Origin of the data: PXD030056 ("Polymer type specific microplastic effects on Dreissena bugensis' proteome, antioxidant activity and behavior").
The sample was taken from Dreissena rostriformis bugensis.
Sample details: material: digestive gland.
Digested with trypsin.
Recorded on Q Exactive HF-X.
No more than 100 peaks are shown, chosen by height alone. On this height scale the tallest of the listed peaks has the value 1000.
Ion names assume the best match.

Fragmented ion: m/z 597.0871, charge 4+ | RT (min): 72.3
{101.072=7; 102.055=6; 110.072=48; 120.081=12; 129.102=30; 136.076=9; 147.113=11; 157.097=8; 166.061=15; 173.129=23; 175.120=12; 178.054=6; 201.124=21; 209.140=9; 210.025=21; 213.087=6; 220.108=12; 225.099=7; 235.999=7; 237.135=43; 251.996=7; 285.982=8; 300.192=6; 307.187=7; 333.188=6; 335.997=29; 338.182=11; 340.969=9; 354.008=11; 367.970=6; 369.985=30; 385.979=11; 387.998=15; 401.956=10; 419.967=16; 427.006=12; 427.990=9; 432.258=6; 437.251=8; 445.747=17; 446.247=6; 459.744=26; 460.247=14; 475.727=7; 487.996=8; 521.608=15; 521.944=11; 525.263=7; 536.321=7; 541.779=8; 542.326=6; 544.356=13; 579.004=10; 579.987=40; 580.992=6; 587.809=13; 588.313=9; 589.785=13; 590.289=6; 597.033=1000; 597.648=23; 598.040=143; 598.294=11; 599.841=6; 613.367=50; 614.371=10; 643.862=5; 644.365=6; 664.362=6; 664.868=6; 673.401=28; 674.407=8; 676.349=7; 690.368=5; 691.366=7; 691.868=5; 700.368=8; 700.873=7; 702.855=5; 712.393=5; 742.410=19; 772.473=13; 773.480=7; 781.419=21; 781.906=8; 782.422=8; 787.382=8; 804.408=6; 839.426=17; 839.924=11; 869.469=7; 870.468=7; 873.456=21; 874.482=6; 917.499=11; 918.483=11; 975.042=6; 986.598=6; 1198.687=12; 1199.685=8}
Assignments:
* 101.072 = Q immonium
* 102.055 = E immonium
* 110.072 = H immonium
* 129.102 = y1-H2O
* 147.113 = y1
* 209.140 = a2
* 237.135 = b2
* 300.192 = int. TVV
* 338.182 = b3
* 437.251 = b4
* 536.321 = b5
* 544.356 = y4
* 599.841 = y10^2
* 673.401 = y5
* 674.407 = y5 M+1
* 691.366 = b13-H2O^2
* 691.868 = b13-H2O^2 M+1
* 700.368 = b13^2
* 700.873 = b13^2 M+1
* 772.473 = y6
* 773.480 = y6 M+1
* 975.042 = y17^2
* 986.598 = y8
* 1198.687 = y10
* 1199.685 = y10 M+1
Call: VHTVVISVQHSPDITVEQLRK 99%
PTMs: none; Theoretical neutral mass: 2384.3176 Da; Precursor error: +0.7 ppm; Intensity explained: 14%; Bond coverage: 10 of 20; Protein: S-adenosylmethionine synthase (DPMN_024154, A0A9D4RC16); Protein positions: 220-240; Precursor neutral mass: 2384.319 Da